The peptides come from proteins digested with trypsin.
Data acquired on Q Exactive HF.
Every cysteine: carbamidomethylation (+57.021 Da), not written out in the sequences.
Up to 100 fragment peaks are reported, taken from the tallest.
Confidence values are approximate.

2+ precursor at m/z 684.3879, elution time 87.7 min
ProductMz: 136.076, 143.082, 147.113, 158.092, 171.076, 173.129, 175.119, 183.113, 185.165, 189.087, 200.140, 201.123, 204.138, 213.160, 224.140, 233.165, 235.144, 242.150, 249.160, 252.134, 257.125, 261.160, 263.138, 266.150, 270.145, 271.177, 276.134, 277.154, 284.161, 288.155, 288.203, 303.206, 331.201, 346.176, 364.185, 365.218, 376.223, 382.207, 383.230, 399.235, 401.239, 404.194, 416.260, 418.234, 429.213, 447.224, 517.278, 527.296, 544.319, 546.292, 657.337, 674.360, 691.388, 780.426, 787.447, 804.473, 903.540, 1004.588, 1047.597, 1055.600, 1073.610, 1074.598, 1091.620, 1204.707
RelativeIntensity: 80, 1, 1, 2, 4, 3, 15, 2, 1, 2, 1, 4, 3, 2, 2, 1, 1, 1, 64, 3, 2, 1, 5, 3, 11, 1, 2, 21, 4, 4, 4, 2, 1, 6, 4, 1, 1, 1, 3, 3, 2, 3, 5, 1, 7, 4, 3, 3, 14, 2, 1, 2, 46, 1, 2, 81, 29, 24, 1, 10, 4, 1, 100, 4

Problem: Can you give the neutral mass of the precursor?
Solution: The neutral mass is 1366.761 Da, from (m/z − 1.00728) × 2.

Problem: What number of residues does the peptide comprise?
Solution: The peptide is 11 residues long.

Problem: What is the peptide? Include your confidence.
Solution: YLSTVLFQQIR
Confidence: confident
Alternative assignments: none

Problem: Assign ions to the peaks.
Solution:
- y1 +R, 175.12
- y2 +I, 288.20
- y3 +Q, 416.26
- y4 +Q, 544.32
- y5 +F, 691.39
- y6 +L, 804.47
- y7 +V, 903.54
- y8 +T, 1004.59
- y9 +S, 1091.62
- y10 +L, 1204.71
- b2 +YL, 277.15
- b3 +S, 364.19
- y1-17, 158.09
- y2-17, 271.18
- y3-17, 399.24
- y4-17, 527.30
- y5-17, 674.36
- y6-17, 787.45
- y9-18, 1073.61
- y9-17, 1074.60
- b3-18, 346.18
- b4-18, 447.22
- b5-18, 546.29
- a2, 249.16
- int(ST-18), 171.08
- int(LS-28), 173.13
- int(LS-18), 183.11
- int(VL-28), 185.17
- int(ST), 189.09
- int(LS), 201.12
- int(VL), 213.16
- int(LF-28), 233.17
- int(QI), 242.15
- int(QQ), 257.13
- int(LF), 261.16
- int(STV-18), 270.15
- int(FQ), 276.13
- int(STV), 288.16
- int(LSTV), 401.24
- int(FQQ), 404.19
- int(LFQQ), 517.28
- imm Y, 136.08

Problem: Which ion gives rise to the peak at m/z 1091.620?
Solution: The annotation at m/z 1091.620 is y9, which stands for the last 9 residues (STVLFQQIR), charge 1+.

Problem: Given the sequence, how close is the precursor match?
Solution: Calculated m/z: 684.3877; error: +0.3 ppm.

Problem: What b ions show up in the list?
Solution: b2 and b3.

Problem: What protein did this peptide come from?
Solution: Cysteine synthase (KK1_032004, A0A151RV53), residues 359 to 369.